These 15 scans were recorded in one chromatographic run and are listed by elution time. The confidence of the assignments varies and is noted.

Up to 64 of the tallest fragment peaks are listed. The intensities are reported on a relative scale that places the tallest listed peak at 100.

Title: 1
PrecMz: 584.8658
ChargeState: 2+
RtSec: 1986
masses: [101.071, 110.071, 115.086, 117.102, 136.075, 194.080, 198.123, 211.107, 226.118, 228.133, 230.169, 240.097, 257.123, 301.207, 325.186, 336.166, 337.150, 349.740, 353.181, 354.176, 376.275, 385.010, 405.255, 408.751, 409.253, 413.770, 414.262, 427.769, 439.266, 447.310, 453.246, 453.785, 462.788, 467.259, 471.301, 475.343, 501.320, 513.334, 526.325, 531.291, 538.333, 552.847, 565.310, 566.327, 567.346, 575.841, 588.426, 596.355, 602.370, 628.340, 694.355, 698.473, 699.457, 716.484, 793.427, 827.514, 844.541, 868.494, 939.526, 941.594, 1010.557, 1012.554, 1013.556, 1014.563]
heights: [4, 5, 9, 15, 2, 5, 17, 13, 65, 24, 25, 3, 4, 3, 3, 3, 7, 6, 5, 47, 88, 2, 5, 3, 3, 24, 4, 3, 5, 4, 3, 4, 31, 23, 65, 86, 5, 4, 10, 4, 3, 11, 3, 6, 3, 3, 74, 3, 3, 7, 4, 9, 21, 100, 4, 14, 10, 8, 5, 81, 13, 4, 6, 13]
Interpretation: VQPQQLVK(tmt), secure
Calculated mass: 1167.7178 Da
Matched intensity: 78%
Fragment ions: 101.071 is imm. Q, 198.123 is internal-QP-CO, 211.107 is b2-NH3, 226.118 is internal-QP, 228.133 is b2, 230.169 is intact tag, 257.123 is internal-QQ, 325.186 is b3, 354.176 is internal-QPQ, 376.275 is y1, 414.262 is y5-NH3++, 453.246 is b4, 462.788 is y6-NH3++, 467.259 is internal-PQQL, 471.301 is y6++, 475.343 is y2, 566.327 is internal-PQQLV, 588.426 is y3, 698.473 is y4-H2O, 699.457 is y4-NH3, 716.484 is y4, 827.514 is y5-NH3, 844.541 is y5, 941.594 is y6

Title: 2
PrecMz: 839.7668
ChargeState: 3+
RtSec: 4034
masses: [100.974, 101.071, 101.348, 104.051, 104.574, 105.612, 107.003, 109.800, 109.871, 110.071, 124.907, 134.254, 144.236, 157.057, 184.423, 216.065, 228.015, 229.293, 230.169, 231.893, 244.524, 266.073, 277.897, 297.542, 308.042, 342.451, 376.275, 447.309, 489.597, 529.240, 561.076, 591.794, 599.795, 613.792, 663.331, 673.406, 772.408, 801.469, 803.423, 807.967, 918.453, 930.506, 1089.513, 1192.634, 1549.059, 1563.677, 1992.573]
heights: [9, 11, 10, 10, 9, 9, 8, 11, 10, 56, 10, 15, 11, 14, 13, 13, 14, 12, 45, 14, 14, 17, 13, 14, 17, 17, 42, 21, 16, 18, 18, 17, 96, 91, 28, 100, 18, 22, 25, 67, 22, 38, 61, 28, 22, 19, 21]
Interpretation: (tmt)-SNVC(cam)IN(deam)GNHVYVEQPEAK(tmt), secure
Calculated mass: 2516.2735 Da
Matched intensity: 50%
Fragment ions: 101.071 is imm. Q, 110.071 is imm. H, 230.169 is intact tag, 376.275 is y1, 447.309 is y2, 613.792 is b9++, 663.331 is b10++, 673.406 is y4, 801.469 is y5, 803.423 is b5, 918.453 is b6, 930.506 is y6, 1089.513 is b8, 1192.634 is y8

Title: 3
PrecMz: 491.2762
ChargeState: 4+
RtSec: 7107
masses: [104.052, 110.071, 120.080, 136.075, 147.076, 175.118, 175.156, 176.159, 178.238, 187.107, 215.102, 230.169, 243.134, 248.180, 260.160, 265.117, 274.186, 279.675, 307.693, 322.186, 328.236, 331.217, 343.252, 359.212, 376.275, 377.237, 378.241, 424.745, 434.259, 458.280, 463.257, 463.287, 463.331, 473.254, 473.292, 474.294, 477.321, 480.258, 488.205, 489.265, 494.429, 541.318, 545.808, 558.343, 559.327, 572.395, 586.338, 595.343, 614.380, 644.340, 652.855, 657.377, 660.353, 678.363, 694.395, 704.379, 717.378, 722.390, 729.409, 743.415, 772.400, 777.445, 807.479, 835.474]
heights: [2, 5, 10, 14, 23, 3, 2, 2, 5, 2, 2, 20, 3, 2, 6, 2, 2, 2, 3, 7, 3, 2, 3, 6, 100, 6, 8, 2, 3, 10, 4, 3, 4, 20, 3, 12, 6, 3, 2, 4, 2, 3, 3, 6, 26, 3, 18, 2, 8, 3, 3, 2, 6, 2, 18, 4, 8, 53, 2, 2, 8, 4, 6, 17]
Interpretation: (tmt)-ENIADVLEAYHTK(tmt) selected as M+1, secure
Calculated mass: 1960.0671 Da
Matched intensity: 47%
Fragment ions: 110.071 is imm. H, 136.075 is imm. Y, 187.107 is internal-DV-CO, 215.102 is internal-DV, 230.169 is intact tag, 243.134 is internal-LE, 307.693 is y3++, 331.217 is a1, 359.212 is b1, 376.275 is y1, 424.745 is y5++, 473.254 is b2, 477.321 is y2, 480.258 is y6-H2O++, 489.265 is y6++, 545.808 is y7++, 558.343 is a3, 586.338 is b3, 595.343 is y8++, 614.380 is y3, 644.340 is y9-NH3++, 652.855 is y9++, 657.377 is b4, 772.400 is b5, 777.445 is y4

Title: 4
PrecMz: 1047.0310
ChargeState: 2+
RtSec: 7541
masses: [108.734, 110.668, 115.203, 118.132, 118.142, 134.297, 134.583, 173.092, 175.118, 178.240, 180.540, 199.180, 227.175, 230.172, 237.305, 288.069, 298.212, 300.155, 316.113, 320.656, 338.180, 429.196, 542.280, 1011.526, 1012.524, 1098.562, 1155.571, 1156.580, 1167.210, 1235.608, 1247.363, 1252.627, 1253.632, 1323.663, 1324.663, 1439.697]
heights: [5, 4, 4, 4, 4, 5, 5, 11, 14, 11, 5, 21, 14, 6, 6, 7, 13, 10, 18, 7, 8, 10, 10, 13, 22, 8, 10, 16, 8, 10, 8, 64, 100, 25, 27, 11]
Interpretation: LLAEDLDAPGSPNSYIVYR, secure
Calculated mass: 2092.0477 Da
Matched intensity: 52%
Fragment ions: 175.118 is y1, 199.180 is a2, 227.175 is b2, 298.212 is b3, 300.155 is internal-LDA, 316.113 is internal-AED, 338.180 is y2, 429.196 is internal-LAED, 542.280 is b5, 1011.526 is y8, 1098.562 is y9, 1155.571 is y10, 1235.608 is y11-NH3, 1252.627 is y11, 1323.663 is y12, 1324.663 is y12 13C

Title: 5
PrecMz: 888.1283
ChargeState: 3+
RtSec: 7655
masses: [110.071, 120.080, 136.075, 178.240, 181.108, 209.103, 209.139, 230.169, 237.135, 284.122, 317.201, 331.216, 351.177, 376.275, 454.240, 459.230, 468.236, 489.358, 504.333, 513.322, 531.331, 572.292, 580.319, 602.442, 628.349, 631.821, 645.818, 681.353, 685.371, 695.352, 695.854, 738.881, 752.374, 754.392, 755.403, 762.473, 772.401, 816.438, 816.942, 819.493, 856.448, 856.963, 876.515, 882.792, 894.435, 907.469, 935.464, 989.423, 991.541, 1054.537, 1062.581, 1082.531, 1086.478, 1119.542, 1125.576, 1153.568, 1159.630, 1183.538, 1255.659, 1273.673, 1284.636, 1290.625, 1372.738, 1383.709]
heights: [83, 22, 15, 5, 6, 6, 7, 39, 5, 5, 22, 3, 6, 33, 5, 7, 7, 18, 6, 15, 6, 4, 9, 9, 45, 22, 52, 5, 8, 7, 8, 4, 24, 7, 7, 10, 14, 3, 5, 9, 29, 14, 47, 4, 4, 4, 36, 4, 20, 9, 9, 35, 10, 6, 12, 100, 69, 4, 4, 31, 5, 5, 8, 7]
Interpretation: (tmt)-SPVN(deam)GSYFAHVNPADGGC(cam)LLK(tmt), secure
Calculated mass: 2661.3627 Da
Matched intensity: 84%
Fragment ions: 110.071 is imm. H, 120.080 is imm. F, 136.075 is imm. Y, 181.108 is internal-AH-CO, 209.103 is internal-AH, 209.139 is internal-HV-CO, 230.169 is intact tag, 237.135 is internal-HV, 284.122 is internal-PAD, 317.201 is b1, 351.177 is internal-HVN, 376.275 is y1, 489.358 is y2, 513.322 is b3, 580.319 is y9++, 602.442 is y3, 628.349 is b4, 645.818 is b10++, 685.371 is b5, 695.352 is b11++, 695.854 is b11++ 13C, 752.374 is b12++, 754.392 is b6-H2O, 755.403 is y12++, 762.473 is y4, 772.401 is b6, 819.493 is y5, 876.515 is y6, 907.469 is a7, 935.464 is b7, 991.541 is y7, 1054.537 is a8, 1062.581 is y8, 1082.531 is b8, 1125.576 is a9, 1153.568 is b9, 1159.630 is y9, 1255.659 is y10-H2O, 1273.673 is y10, 1290.625 is b10, 1372.738 is y11

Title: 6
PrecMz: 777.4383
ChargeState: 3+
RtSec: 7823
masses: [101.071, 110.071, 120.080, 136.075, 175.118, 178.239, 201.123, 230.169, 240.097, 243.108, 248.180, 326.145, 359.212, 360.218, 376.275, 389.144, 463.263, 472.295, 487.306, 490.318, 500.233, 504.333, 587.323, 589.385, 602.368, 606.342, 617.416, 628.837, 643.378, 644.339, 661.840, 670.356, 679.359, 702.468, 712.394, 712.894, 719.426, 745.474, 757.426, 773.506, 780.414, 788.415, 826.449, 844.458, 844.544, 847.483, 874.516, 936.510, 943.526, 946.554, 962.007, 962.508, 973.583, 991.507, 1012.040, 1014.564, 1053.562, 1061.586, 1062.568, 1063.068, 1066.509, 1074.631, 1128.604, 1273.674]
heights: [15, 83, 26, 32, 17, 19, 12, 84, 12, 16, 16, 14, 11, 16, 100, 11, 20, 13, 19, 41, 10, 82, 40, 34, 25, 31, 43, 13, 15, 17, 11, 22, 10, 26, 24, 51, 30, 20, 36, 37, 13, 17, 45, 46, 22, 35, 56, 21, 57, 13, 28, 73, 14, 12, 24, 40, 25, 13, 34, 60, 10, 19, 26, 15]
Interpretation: (tmt)-EIN(deam)GISVANQTVEQLQK(tmt), secure
Calculated mass: 2329.2895 Da
Matched intensity: 41%
Fragment ions: 101.071 is imm. Q, 230.169 is intact tag, 359.212 is b1, 376.275 is y1, 472.295 is b2, 504.333 is y2, 587.323 is b3, 617.416 is y3, 644.339 is b4, 745.474 is y4, 757.426 is b5, 826.449 is b6-H2O, 844.458 is b6, 874.516 is y5, 943.526 is b7, 973.583 is y6, 1014.564 is b8, 1074.631 is y7, 1128.604 is b9

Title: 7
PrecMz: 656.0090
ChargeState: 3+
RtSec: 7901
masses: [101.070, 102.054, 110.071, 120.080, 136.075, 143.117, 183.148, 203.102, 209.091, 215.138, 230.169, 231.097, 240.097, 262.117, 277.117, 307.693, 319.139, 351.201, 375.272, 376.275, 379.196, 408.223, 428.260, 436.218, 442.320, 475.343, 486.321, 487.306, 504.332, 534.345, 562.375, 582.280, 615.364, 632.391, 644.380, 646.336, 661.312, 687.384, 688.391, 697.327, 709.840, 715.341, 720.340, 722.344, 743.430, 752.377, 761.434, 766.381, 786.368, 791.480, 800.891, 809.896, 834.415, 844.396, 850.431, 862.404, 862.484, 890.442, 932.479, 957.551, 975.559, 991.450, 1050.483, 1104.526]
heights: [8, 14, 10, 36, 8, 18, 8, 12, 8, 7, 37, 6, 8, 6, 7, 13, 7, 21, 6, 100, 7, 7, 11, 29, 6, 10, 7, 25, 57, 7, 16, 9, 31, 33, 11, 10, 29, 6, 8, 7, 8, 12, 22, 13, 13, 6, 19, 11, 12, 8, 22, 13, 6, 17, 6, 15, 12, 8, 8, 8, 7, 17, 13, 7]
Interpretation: EPGLGFNFELTEQQK(tmt), secure
Calculated mass: 1965.0046 Da
Matched intensity: 61%
Fragment ions: 101.070 is imm. Q, 102.054 is a1, 120.080 is imm. F, 203.102 is internal-TE-CO, 209.091 is b2-H2O, 215.138 is internal-LT, 230.169 is intact tag, 231.097 is internal-TE, 262.117 is internal-FN, 277.117 is internal-FE, 319.139 is internal-GFN, 376.275 is y1, 379.196 is b4-H2O, 436.218 is b5-H2O, 486.321 is y2-H2O, 487.306 is y2-NH3, 504.332 is y2, 615.364 is y3-NH3, 632.391 is y3, 697.327 is b7-H2O, 715.341 is b7, 743.430 is y4-H2O, 761.434 is y4, 834.415 is a8, 844.396 is b8-H2O, 862.404 is b8, 862.484 is y5, 957.551 is y6-H2O, 975.559 is y6, 991.450 is b9, 1104.526 is b10

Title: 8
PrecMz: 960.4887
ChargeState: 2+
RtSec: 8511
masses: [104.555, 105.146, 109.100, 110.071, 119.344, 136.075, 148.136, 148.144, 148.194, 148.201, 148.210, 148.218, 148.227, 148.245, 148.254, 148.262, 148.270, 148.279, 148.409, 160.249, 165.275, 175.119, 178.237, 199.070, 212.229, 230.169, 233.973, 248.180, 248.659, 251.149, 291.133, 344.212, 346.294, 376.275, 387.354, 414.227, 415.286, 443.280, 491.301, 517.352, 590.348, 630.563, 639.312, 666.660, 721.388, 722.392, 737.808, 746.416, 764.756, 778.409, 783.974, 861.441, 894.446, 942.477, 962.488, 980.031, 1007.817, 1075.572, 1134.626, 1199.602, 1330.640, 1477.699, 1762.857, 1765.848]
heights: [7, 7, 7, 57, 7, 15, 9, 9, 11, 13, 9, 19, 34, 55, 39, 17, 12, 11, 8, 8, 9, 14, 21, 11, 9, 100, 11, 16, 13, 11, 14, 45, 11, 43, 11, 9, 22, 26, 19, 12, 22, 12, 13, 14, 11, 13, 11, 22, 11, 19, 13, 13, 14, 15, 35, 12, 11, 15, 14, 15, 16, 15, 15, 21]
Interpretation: (tmt)-NVFMGYLN(deam)MEDK(tmt), favoured
Fragment ions: 136.075 is imm. Y, 230.169 is intact tag, 344.212 is b1, 376.275 is y1, 415.286 is a2, 443.280 is b2, 491.301 is y2, 590.348 is b3, 721.388 is b4, 778.409 is b5, 1477.699 is y10

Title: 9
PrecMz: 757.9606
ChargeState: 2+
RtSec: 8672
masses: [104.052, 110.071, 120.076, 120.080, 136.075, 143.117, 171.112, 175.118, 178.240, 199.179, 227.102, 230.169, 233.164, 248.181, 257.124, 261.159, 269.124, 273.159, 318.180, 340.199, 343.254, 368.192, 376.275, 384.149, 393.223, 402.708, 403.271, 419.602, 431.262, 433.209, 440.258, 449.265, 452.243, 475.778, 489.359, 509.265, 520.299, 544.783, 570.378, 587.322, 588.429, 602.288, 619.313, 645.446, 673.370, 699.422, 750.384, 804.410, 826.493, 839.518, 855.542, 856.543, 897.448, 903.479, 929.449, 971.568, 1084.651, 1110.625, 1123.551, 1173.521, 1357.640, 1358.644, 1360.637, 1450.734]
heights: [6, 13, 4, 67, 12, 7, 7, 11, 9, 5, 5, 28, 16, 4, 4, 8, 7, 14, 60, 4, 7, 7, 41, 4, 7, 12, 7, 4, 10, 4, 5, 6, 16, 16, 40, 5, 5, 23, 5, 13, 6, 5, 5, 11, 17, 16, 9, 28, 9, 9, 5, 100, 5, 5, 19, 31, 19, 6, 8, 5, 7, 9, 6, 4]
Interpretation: GLFIIDPNGVIK(tmt), secure
Calculated mass: 1513.9071 Da
Matched intensity: 56%
Fragment ions: 120.080 is imm. F, 143.117 is a2, 171.112 is b2, 230.169 is intact tag, 233.164 is internal-LF-CO, 261.159 is internal-LF, 269.124 is internal-PNG, 318.180 is b3, 368.192 is internal-PNGV, 376.275 is y1, 384.149 is internal-DPNG, 403.271 is a4, 431.262 is b4, 489.359 is y2, 588.429 is y3, 645.446 is y4, 839.518 is y6-NH3, 856.543 is y6, 971.568 is y7, 1084.651 is y8

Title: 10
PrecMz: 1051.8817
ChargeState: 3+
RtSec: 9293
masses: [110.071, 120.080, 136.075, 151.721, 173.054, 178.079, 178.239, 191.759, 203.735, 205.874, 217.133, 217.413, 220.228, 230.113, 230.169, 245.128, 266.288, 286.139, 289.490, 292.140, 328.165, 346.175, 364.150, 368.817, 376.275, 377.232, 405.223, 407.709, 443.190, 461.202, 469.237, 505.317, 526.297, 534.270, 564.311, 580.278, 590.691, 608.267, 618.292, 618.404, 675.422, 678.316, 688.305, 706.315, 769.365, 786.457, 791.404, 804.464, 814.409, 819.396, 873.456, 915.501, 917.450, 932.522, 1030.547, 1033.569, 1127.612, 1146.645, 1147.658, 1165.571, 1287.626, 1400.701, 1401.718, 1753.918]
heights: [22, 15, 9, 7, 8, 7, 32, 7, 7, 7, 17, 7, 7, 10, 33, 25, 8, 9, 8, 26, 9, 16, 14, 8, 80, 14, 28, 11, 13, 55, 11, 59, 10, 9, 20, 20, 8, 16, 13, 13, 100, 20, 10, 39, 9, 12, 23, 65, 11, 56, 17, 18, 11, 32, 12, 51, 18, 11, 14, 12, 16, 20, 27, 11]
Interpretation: DGIEPGHIPGTVNIPFTDFLTQEGLEK(tmt), secure
Calculated mass: 3152.6233 Da
Matched intensity: 74%
Fragment ions: 110.071 is imm. H, 120.080 is imm. F, 173.054 is b2, 217.133 is internal-PF-CO, 230.113 is internal-TQ, 230.169 is intact tag, 245.128 is internal-PF, 286.139 is b3, 292.140 is internal-PGH, 328.165 is internal-PFT-H2O, 346.175 is internal-PFT, 364.150 is internal-FTD, 376.275 is y1, 405.223 is internal-PGHI, 461.202 is internal-PFTD, 469.237 is internal-PGTVN, 505.317 is y2, 608.267 is internal-PFTDF, 618.404 is y3, 675.422 is y4, 678.316 is a7, 688.305 is b7-H2O, 706.315 is b7, 786.457 is y5-H2O, 791.404 is a8, 804.464 is y5, 814.409 is b16-NH3++, 819.396 is b8, 915.501 is y6-NH3, 932.522 is y6, 1033.569 is y7, 1146.645 is y8, 1147.658 is y8 13C, 1287.626 is b13, 1400.701 is b14, 1753.918 is y13

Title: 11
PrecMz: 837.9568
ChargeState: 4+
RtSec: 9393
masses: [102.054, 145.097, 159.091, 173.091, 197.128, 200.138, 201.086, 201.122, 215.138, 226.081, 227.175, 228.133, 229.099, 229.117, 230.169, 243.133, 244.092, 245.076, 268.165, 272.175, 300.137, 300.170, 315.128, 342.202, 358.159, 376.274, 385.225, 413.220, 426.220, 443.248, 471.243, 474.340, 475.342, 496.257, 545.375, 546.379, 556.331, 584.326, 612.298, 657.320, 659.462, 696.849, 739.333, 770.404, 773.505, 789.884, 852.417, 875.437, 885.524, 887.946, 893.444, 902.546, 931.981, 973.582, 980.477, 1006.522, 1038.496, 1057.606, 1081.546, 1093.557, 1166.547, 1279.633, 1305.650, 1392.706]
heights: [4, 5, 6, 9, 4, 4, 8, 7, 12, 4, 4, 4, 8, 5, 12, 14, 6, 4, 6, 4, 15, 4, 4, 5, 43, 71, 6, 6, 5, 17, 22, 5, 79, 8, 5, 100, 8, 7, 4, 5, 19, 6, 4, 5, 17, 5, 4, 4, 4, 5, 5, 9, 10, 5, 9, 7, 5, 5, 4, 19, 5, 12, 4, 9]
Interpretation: LEDILWSGLTDQHIQLPMAITAENLAVK(tmt), secure
Calculated mass: 3347.8002 Da
Matched intensity: 80%
Fragment ions: 102.054 is imm. E, 145.097 is internal-TA-CO, 159.091 is imm. W, 173.091 is internal-TA, 200.138 is internal-NL-CO, 201.086 is internal-AE, 201.122 is internal-DI-CO, 215.138 is a2, 227.175 is internal-IL, 228.133 is internal-NL, 229.099 is internal-PM, 229.117 is internal-DI, 230.169 is intact tag, 243.133 is b2, 244.092 is internal-DQ, 245.076 is internal-ED, 272.175 is internal-LW-CO, 300.137 is internal-PMA, 300.170 is internal-LW, 315.128 is internal-AEN, 342.202 is internal-DIL, 358.159 is b3, 376.274 is y1, 413.220 is internal-LPMA, 443.248 is a4, 471.243 is b4, 475.342 is y2, 546.379 is y3, 556.331 is a5, 584.326 is b5, 659.462 is y4, 770.404 is b6, 773.505 is y5, 875.437 is b15++, 885.524 is y6-NH3, 902.546 is y6, 931.981 is b16++, 973.582 is y7, 1057.606 is y8-NH3, 1081.546 is b19++

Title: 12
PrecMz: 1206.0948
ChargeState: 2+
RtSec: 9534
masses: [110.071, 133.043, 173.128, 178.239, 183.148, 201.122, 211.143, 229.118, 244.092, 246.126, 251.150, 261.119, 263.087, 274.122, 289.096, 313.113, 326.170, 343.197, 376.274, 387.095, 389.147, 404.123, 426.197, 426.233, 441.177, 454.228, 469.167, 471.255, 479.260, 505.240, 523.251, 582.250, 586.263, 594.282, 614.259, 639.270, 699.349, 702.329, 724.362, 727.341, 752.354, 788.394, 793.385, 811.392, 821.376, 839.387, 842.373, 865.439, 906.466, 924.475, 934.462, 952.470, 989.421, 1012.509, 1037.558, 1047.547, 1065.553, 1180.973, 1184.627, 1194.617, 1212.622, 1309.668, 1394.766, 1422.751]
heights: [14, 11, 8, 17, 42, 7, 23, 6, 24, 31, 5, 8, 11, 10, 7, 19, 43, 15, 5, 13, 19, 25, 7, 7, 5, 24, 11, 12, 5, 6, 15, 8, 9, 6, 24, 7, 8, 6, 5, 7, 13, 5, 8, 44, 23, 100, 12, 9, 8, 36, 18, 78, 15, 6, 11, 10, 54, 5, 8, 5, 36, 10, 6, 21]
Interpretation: SLGLTDDHIIFPIPIDQC(cam)IDE, probable
Calculated mass: 2410.1726 Da
Matched intensity: 64%
Fragment ions: 110.071 is imm. H, 133.043 is imm. C(cam), 173.128 is a2, 201.122 is b2, 263.087 is y2, 326.170 is internal-PID, 389.147 is internal-C(cam)ID, 404.123 is internal-DQC(cam), 454.228 is internal-PIDQ, 469.167 is internal-TDDH, 479.260 is internal-DHII, 614.259 is internal-PIDQC(cam), 702.329 is b7, 727.341 is internal-PIDQC(cam)I, 811.392 is a8, 821.376 is b8-H2O, 839.387 is b8, 924.475 is a9, 934.462 is b9-H2O, 952.470 is b9, 989.421 is y8, 1037.558 is a10, 1047.547 is b10-H2O, 1065.553 is b10, 1184.627 is a11, 1194.617 is b11-H2O, 1212.622 is b11, 1309.668 is b12, 1394.766 is a13, 1422.751 is b13

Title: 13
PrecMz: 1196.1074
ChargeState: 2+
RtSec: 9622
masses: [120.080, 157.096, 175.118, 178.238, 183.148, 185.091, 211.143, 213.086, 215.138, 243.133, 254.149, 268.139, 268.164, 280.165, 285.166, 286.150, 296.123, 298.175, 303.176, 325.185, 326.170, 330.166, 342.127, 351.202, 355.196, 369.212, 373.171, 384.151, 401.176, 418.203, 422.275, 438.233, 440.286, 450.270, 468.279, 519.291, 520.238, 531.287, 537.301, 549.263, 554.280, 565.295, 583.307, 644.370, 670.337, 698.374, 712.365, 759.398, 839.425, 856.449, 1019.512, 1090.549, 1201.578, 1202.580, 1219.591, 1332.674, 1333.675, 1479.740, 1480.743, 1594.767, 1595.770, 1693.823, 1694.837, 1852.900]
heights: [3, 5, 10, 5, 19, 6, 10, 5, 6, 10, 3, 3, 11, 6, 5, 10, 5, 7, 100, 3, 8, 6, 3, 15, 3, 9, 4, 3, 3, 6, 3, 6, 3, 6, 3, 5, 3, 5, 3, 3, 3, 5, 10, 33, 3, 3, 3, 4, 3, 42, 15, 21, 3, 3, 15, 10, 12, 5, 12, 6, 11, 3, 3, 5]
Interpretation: LESPLGTVDFLEAYPDILDQR, secure
Calculated mass: 2390.2006 Da
Matched intensity: 82%
Fragment ions: 120.080 is imm. F, 157.096 is internal-SP-CO, 175.118 is y1, 183.148 is internal-PL-CO, 185.091 is internal-SP, 211.143 is internal-PL, 213.086 is internal-PD, 215.138 is a2, 243.133 is b2, 268.164 is internal-PLG, 280.165 is internal-SPL-H2O, 285.166 is y2-H2O, 286.150 is y2-NH3, 298.175 is internal-SPL, 303.176 is y2, 326.170 is internal-PDI, 330.166 is b3, 355.196 is internal-SPLG, 369.212 is internal-PLGT, 373.171 is internal-GTVD, 401.176 is y3-NH3, 418.203 is y3, 468.279 is internal-PLGTV, 531.287 is y4, 554.280 is internal-PDILD, 583.307 is internal-PLGTVD, 644.370 is y5, 698.374 is b7, 759.398 is y6, 839.425 is y7-NH3, 856.449 is y7, 1019.512 is y8, 1090.549 is y9, 1201.578 is y10-H2O, 1202.580 is y10-H2O 13C, 1219.591 is y10, 1332.674 is y11, 1333.675 is y11 13C, 1479.740 is y12, 1594.767 is y13, 1595.770 is y13 13C, 1693.823 is y14, 1694.837 is y14 13C

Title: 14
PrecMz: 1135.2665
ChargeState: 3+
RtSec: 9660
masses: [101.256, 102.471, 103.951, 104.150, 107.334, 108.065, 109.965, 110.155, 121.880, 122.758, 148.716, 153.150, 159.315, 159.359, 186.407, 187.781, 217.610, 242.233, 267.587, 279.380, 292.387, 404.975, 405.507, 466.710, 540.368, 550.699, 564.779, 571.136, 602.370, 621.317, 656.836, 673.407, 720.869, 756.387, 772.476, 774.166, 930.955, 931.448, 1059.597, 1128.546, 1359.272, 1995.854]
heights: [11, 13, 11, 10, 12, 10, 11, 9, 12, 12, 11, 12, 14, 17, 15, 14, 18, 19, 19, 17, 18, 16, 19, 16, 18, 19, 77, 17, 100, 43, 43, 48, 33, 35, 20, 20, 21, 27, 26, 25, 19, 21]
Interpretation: (tmt)-DGHFALEELAQAGYEVVGLDWTVAPEK(tmt) selected as M+1, probable
Calculated mass: 3401.7549 Da
Matched intensity: 50%
Fragment ions: 564.779 is b8++, 602.370 is y3, 621.317 is b9++, 656.836 is b10++, 673.407 is y4, 720.869 is b11++, 756.387 is b12++, 772.476 is y5, 930.955 is b15++, 1059.597 is y7, 1128.546 is b8

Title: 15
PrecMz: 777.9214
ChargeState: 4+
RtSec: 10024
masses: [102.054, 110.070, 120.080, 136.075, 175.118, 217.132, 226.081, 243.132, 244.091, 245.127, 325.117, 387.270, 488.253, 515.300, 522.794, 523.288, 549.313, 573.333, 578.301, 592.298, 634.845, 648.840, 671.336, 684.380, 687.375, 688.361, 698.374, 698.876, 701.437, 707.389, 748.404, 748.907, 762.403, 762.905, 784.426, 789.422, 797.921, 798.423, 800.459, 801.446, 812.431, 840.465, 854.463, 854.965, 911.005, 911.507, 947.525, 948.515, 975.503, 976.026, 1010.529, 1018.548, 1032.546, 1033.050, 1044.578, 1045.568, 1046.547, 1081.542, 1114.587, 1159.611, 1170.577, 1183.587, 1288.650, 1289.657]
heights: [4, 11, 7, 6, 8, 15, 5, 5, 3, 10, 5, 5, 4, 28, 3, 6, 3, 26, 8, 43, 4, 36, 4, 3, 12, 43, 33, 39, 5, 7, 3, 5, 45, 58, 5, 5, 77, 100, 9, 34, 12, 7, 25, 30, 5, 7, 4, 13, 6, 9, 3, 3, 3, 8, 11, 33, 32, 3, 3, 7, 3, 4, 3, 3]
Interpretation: (tmt)-LGDPAEYAHLVQAIIENPFIN(deam)GEVIR, secure
Calculated mass: 3107.6494 Da
Matched intensity: 83%
Fragment ions: 102.054 is imm. E, 110.070 is imm. H, 120.080 is imm. F, 136.075 is imm. Y, 175.118 is y1, 217.132 is internal-PF-CO, 226.081 is internal-EN-H2O, 243.132 is internal-IE, 244.091 is internal-EN, 245.127 is internal-PF, 387.270 is y3, 515.300 is b3, 523.288 is y9++, 573.333 is y5, 592.298 is b9++, 648.840 is b10++, 671.336 is y6-NH3, 688.361 is y6, 698.374 is b11++, 698.876 is b11++ 13C, 748.907 is y13-H2O++, 762.403 is b12++, 762.905 is b12++ 13C, 797.921 is b13++, 798.423 is b13++ 13C, 801.446 is y7, 812.431 is b6, 854.463 is b14++, 854.965 is b14++ 13C, 911.005 is b15++, 911.507 is b15++ 13C, 948.515 is y8, 975.503 is b7, 1032.546 is b17++, 1045.568 is y9, 1159.611 is y10, 1183.587 is b9, 1288.650 is y11, 1289.657 is y11 13C

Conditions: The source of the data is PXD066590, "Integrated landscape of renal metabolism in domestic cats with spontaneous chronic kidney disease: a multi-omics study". This one is from Felis catus. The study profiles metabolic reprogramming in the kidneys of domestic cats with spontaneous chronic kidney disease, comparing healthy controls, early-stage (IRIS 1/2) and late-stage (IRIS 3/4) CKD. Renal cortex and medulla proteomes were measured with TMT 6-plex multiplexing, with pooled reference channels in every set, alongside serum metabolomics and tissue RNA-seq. Sample details: material: kidney cortex. Protease: trypsin. Instrument used: Orbitrap Fusion Lumos.